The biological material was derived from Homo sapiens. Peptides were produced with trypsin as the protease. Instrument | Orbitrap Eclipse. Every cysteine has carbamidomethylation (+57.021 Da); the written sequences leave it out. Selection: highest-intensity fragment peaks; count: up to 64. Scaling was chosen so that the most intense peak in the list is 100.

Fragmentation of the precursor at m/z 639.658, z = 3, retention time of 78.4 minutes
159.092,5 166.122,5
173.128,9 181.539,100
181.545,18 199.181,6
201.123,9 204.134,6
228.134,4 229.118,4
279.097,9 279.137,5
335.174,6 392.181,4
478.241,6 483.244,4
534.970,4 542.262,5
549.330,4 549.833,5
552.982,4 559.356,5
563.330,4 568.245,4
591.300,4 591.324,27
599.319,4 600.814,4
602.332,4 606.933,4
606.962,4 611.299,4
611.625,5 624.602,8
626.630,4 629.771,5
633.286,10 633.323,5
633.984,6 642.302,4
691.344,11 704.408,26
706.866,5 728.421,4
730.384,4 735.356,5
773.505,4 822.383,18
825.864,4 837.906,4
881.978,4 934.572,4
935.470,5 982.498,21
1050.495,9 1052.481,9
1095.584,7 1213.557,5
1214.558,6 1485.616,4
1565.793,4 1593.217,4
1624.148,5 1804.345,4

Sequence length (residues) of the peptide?
Residue count: 16.

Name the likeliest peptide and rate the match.
RSSFIIYDIMNELMGK 99%

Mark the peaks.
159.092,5 [unknown] 166.122,5 [unknown]
173.128,9 [unknown] 181.539,100 [unknown]
181.545,18 [unknown] 199.181,6 [unknown]
201.123,9 [unknown] 204.134,6 [y2]
228.134,4 [unknown] 229.118,4 [unknown]
279.097,9 [unknown] 279.137,5 [unknown]
335.174,6 [y3] 392.181,4 [IYD internal]
478.241,6 [b4] 483.244,4 [b8-NH3 2+]
534.970,4 [unknown] 542.262,5 [unknown]
549.330,4 [unknown] 549.833,5 [unknown]
552.982,4 [unknown] 559.356,5 [unknown]
563.330,4 [a5] 568.245,4 [unknown]
591.300,4 [unknown] 591.324,27 [b5]
599.319,4 [unknown] 600.814,4 [unknown]
602.332,4 [unknown] 606.933,4 [unknown]
606.962,4 [unknown] 611.299,4 [unknown]
611.625,5 [unknown] 624.602,8 [unknown]
626.630,4 [unknown] 629.771,5 [unknown]
633.286,10 [unknown] 633.323,5 [unknown]
633.984,6 [precursor-NH3 3+] 642.302,4 [unknown]
691.344,11 [y6] 704.408,26 [b6]
706.866,5 [unknown] 728.421,4 [unknown]
730.384,4 [unknown] 735.356,5 [b12 2+]
773.505,4 [unknown] 822.383,18 [y7]
825.864,4 [unknown] 837.906,4 [unknown]
881.978,4 [unknown] 934.572,4 [unknown]
935.470,5 [y8] 982.498,21 [b8]
1050.495,9 [y9] 1052.481,9 [unknown]
1095.584,7 [b9] 1213.557,5 [y10]
1214.558,6 [y10 isotope] 1485.616,4 [unknown]
1565.793,4 [unknown] 1593.217,4 [unknown]
1624.148,5 [unknown] 1804.345,4 [unknown]

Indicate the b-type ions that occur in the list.
b4, b5, b6, b8, b9 and b12.

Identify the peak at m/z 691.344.
The peak at m/z 691.344 is assigned to y6, which represents the last 6 residues (NELMGK), charge 1+.